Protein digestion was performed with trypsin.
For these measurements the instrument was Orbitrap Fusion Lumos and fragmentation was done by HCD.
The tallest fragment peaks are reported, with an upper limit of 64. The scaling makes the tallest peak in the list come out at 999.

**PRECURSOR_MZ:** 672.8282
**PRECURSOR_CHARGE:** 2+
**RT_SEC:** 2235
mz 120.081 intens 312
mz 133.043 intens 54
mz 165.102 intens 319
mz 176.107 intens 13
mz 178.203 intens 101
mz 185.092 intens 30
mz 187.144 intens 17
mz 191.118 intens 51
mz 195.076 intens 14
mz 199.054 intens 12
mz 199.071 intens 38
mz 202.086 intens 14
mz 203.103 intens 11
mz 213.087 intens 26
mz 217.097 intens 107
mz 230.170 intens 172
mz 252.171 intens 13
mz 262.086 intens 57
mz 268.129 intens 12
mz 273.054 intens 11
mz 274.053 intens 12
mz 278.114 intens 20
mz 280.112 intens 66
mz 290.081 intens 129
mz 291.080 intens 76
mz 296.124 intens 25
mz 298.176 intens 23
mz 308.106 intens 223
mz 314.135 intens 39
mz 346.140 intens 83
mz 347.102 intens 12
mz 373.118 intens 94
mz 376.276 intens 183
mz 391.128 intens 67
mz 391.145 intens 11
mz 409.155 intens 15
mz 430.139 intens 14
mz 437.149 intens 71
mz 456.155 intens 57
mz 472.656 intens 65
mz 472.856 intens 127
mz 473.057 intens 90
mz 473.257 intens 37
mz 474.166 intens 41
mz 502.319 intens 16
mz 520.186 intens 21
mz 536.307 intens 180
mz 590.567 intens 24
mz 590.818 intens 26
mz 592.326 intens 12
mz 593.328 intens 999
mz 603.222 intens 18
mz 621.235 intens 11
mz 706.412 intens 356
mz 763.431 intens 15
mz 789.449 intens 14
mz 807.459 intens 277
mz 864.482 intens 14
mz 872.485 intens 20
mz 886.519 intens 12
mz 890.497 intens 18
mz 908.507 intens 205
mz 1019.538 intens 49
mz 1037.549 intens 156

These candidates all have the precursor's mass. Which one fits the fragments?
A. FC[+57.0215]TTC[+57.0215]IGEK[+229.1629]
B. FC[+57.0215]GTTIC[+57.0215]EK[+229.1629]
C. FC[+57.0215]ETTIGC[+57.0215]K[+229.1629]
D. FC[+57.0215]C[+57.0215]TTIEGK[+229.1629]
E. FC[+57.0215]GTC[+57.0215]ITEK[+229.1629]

It is C, FC[+57.0215]ETTIGC[+57.0215]K[+229.1629]. Compare the matched b and y ions: 4 for A, 3 for B, 9 for C, 3 for D and 3 for E.

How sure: very high, 99%
Assigned peaks:
120.08 → imm F
133.04 → imm C(cam)
185.09 → int TT-H2O
203.10 → int TT
230.17 → whole tag
262.09 → int C[+57.0215]E-CO
280.11 → a2
290.08 → int C[+57.0215]E
308.11 → b2
373.12 → int C[+57.0215]ET-H2O
376.28 → y1
391.13 → int C[+57.0215]ET
409.16 → a3
437.15 → b3
520.19 → b4-H2O
536.31 → y2
593.33 → y3
621.24 → b5-H2O
706.41 → y4
789.45 → y5-H2O
807.46 → y5
890.50 → y6-H2O
908.51 → y6
1019.54 → y7-H2O
1037.55 → y7